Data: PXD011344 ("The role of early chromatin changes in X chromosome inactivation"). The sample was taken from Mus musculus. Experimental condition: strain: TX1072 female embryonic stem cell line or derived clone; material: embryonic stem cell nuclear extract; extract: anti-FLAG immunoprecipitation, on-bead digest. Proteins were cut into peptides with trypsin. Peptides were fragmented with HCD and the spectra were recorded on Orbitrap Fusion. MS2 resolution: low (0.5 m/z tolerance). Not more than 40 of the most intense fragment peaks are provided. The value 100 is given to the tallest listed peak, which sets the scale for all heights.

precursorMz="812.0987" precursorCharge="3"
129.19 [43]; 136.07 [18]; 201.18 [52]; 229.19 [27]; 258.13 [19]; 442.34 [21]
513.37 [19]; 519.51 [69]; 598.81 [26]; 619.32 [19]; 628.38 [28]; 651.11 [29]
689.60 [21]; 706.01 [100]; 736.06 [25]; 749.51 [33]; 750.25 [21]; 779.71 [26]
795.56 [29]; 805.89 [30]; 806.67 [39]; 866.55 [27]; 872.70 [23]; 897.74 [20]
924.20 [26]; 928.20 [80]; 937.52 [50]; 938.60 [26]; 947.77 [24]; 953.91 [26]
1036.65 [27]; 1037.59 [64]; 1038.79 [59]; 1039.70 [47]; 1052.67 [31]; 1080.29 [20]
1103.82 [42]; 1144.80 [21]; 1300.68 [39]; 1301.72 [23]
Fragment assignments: y6 at 795.56 | y7 at 866.55 | y8 at 937.52 | y9 at 1036.65 | y16++ at 953.91 | y19++ at 1103.82 | b2 at 229.19 | b13++ at 749.51 | b19++ at 1080.29 | b20++ at 1144.80 | y1-H2O at 129.19 | y2-H2O at 258.13 | a2 at 201.18 | Y immonium at 136.07 | y8 M+1 at 938.60
Proposed sequence: DLEGLSQRLEEKVAAYDKLEK
Reliability: 90%
Elemental formula: C106H176N28O37; Theoretical neutral mass: 2433.2751 Da; Precursor mass error: -0.3 ppm; Share of listed intensity explained: 34%; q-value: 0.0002; Protein: Myosin-9 (Myh9, Q8VDD5); Residues: 1393-1413; Protein's organism: Mus musculus